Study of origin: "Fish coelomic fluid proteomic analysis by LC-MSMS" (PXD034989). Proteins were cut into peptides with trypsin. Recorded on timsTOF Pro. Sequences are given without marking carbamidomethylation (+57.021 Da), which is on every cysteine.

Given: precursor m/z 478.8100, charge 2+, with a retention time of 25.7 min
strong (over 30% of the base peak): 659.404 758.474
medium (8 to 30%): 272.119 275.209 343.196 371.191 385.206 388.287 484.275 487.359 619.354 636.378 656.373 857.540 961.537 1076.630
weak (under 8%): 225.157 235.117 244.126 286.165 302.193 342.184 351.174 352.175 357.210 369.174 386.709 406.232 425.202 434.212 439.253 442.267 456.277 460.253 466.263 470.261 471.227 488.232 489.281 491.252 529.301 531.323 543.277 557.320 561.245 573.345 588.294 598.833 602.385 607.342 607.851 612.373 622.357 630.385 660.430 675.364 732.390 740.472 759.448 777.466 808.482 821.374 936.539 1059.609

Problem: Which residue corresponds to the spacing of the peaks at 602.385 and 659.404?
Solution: The residue mass of glycine (G) is 57.021, which matches the gap of 57.019.

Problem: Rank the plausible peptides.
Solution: VVVGDVLKK, 0.99

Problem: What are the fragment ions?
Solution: y2 = 275.209 | int VVGD = 371.191 | int GDVL = 385.206 | y3 = 388.287 | a5 = 442.267 | int DVLK = 456.277 | b5 = 470.261 | y4 = 487.359 | y5 = 602.385 | y6 = 659.404 | y7-H2O = 740.472 | y7 = 758.474 | y8 = 857.540